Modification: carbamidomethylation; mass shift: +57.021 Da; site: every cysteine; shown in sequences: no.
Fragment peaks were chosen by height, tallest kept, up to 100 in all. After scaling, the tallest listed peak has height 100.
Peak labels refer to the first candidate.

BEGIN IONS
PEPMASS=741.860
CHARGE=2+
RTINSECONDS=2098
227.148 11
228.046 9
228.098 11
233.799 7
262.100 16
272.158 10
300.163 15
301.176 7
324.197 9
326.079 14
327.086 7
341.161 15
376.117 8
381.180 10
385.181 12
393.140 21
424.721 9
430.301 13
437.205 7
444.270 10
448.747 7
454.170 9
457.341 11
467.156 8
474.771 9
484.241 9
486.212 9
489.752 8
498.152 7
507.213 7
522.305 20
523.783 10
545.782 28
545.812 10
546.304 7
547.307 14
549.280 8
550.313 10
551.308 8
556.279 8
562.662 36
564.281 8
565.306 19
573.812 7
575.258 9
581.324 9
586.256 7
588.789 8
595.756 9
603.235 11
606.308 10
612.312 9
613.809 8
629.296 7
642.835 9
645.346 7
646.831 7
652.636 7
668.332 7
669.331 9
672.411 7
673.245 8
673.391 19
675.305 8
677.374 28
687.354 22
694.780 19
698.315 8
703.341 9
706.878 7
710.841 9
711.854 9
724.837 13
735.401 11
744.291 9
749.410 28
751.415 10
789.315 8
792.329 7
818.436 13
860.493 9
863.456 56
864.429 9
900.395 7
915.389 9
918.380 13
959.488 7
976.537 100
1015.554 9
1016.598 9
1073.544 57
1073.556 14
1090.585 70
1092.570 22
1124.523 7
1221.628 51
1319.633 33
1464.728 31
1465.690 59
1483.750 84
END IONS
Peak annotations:
mz,ion
976.54,b8
1090.59,b9
863.46,b7
1221.63,b10
749.41,b6
545.78,b9++
393.14,y3
262.10,y2
1073.56,b9-NH3
603.24,y5-NH3
550.31,b4
915.39,y8-H2O
376.12,y3-NH3
668.33,b11++
Putative peptide: LWLHQANINMNE
Assignment confidence: secure, 99%
PTMs: none
Elemental formula: C65H99N19O19S
Bonds covered: 7 of 11
Source protein: 3-oxoacyl-(Acyl-carrier-protein) synthase III (CCNA_01509, A0A0H3C9K7)
Taxon: Caulobacter vibrioides
Measured neutral mass: 1481.705 Da
Termini: one end was not made by the enzyme

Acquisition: Sample origin: Caulobacter vibrioides NA1000. Periplasmic/OM extraction with Zwittergent, FASP digestion with trypsin or trypsin/Glu-C, nanoElute C18 column, timsTOF Pro PASEF, Mascot search. Conditions of this sample: strain: NA1000; medium: PYE. The protein sample was treated with trypsin for digestion. Instrument: timsTOF Pro.